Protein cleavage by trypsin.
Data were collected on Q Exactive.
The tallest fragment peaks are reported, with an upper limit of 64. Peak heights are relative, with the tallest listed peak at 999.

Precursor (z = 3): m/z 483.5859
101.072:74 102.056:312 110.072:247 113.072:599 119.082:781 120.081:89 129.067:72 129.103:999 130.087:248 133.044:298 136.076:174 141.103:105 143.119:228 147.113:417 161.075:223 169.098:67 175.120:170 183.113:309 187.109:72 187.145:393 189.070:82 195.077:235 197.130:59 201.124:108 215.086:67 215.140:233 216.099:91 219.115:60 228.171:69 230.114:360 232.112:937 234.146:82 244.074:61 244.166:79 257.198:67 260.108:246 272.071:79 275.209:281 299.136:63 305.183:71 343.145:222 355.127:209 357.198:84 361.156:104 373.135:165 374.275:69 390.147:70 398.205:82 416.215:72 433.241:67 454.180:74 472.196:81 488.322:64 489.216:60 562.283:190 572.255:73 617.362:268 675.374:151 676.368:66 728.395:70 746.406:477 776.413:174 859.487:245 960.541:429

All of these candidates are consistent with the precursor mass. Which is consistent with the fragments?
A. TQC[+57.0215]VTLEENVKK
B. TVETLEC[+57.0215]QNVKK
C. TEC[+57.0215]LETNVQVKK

Candidate A, TQC[+57.0215]VTLEENVKK. The counts of b and y ions that match are 11 for A, 6 for B and 3 for C.

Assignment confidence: 99%
Peak annotations: 101.072: immonium Q; 102.056: immonium E; 129.103: y_1-18; 130.087: y_1-17; 133.044: immonium C(cam); 147.113: y_1; 230.114: b_2; 257.198: y_2-18; 275.209: y_2; 343.145: C[+57.0215]VT-18 internal; 355.127: EEN-18 internal; 361.156: C[+57.0215]VT internal; 373.135: EEN internal; 374.275: y_3; 390.147: b_3; 488.322: y_4; 489.216: b_4; 572.255: b_5-18; 617.362: y_5; 728.395: y_6-18; 746.406: y_6; 859.487: y_7; 960.541: y_8